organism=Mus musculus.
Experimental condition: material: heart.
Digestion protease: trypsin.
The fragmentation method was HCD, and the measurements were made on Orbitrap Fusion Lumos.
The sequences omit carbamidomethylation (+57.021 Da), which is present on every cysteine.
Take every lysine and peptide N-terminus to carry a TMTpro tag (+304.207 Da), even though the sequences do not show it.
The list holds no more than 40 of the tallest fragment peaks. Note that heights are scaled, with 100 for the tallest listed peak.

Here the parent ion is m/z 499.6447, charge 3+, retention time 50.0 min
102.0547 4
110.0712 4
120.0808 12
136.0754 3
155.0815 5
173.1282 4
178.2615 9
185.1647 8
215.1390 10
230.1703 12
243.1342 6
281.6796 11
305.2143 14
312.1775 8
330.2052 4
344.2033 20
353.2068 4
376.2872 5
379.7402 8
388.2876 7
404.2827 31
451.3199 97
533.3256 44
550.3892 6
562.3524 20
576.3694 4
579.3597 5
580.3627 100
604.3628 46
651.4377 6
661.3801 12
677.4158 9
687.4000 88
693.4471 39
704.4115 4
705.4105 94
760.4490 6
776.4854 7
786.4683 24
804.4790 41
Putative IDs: {"VEATVIEK": "99%"}
Modified residues: only the fixed ones | Elemental formula: C55[13C]14H119N11[15N]4O20 | Precursor error: +1.1 ppm | Share of listed intensity explained: 83% | Backbone bonds with an ion: 7 of 7 | Taxon: Mus musculus | Measured neutral mass: 1495.912 Da
Fragment ions: 102.05 immonium E, 215.14 internal-IE-CO, 243.13 internal-IE, 281.68 y2-H2O++, 305.21 tag ion, 376.29 a1+, 404.28 b1+, 451.32 y1+, 533.33 b2+, 562.35 y2-H2O+, 576.37 a3+, 580.36 y2+, 604.36 b3+, 677.42 a4+, 687.40 b4-H2O+, 693.45 y3+, 705.41 b4+, 776.49 a5+, 786.47 b5-H2O+, 804.48 b5+